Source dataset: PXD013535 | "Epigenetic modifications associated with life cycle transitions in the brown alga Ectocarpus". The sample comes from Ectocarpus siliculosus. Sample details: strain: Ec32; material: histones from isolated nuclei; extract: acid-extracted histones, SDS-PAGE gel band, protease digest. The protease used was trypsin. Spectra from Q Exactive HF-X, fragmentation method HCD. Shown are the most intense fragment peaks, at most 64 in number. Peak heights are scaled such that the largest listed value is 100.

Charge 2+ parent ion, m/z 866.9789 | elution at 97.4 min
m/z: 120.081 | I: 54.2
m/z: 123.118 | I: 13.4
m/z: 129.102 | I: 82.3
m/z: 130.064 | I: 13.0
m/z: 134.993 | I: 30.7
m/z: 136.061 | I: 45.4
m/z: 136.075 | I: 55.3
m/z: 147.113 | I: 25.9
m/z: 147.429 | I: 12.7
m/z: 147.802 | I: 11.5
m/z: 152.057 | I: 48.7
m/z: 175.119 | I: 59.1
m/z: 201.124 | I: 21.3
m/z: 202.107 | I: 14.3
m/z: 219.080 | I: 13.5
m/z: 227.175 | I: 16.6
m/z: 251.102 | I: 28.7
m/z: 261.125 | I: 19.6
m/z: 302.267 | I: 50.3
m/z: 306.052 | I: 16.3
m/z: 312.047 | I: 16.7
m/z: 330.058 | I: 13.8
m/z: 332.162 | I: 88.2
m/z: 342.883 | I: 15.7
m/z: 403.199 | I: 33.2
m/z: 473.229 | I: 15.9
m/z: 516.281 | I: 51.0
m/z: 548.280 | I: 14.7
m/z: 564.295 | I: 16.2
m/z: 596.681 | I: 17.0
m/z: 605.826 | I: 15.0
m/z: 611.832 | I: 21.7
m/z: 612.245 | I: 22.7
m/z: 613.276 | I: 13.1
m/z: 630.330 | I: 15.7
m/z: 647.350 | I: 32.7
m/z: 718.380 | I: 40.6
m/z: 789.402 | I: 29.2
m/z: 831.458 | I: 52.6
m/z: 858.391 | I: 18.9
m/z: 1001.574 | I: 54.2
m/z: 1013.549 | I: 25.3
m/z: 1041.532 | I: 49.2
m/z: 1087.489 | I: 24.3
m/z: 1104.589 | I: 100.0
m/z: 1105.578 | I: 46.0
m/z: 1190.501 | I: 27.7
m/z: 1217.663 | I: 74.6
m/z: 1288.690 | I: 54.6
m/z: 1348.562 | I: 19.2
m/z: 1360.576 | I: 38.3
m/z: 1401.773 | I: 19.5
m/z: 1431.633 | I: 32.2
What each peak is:
y1+ +R	175.119
y5+	647.350
y6+ +A	718.380
y7+ +I	831.458
y9+ +GL	1001.574
y10+ +C	1104.589
y11+ +I	1217.663
y12+ +A	1288.690
y13+ +L	1401.773
b3+ +IAM(ox)	332.162
b5+ +LA	516.281
b8+ +ICG	789.402
y5-NH3+	630.330
internal-AM(ox)	219.080
internal-LI	227.175
internal-M(ox)L	261.125
internal-AM(ox)LA	403.199
immonium F	120.081
Suggested sequence: IAM(ox)LAICGLIAPEFVR
Probability correct: 0.99
Other candidates: -
Precursor mass error: +1.0 ppm
Matched intensity: 46%
Backbone bonds with an ion: 10 of 15
Taxon: Ectocarpus siliculosus